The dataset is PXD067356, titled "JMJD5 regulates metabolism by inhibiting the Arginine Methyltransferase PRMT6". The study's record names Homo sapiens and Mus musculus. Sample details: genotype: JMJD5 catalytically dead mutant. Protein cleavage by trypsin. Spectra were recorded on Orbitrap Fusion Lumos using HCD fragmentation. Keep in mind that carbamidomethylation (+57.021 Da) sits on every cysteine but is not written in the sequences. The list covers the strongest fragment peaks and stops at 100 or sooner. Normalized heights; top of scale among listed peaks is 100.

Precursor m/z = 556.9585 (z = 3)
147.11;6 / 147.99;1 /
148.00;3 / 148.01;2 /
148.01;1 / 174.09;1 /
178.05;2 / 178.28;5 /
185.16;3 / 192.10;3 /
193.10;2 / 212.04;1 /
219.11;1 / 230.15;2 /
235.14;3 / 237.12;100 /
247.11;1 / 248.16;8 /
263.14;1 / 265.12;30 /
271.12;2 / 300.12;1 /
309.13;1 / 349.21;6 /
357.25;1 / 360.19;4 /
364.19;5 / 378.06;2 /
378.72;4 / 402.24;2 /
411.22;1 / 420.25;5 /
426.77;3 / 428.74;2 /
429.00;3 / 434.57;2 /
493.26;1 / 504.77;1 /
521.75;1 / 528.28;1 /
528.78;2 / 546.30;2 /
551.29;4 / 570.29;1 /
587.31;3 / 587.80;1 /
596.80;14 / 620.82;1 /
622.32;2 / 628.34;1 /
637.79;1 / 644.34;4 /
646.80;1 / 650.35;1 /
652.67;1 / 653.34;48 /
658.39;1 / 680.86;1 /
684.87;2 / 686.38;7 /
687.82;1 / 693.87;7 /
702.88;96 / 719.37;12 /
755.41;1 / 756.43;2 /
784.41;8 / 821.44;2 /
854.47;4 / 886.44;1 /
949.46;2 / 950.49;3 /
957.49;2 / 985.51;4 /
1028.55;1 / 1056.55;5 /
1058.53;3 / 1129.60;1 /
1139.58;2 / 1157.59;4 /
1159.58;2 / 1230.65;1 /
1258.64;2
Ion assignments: y1 +K 147.11; y2 +T 248.16; y3 +T 349.21; y4 +A 420.25; y5 +M 551.29; y6 +A 622.32; y7 +P 719.37; y7++ 360.19; y9 +TE 949.46; y11++ +SR 596.80; y12++ +I 653.34; y13++ +V 702.88; y14++ +Y 784.41; b2 +TY 265.12; b3 +V 364.19; b8 950.49; y2-H2O 230.15; y4-H2O 402.24; y11-H2O++ 587.80; y12-H2O++ 644.34; y13-H2O++ 693.87; b2-H2O 247.11; a2 237.12; internal YV-CO 235.14; internal YV 263.14
ID: TYVISRTEPAMATTK
Confidence: 99%
Modified residues: none
Calculated monoisotopic mass: 1667.8553 Da
Explained intensity: 76%
Bonds covered: 12 of 14
Protein: E3 ubiquitin-protein ligase RBBP6 (RBBP6, Q7Z6E9)
Location: 86-100
Precursor neutral mass: 1667.854 Da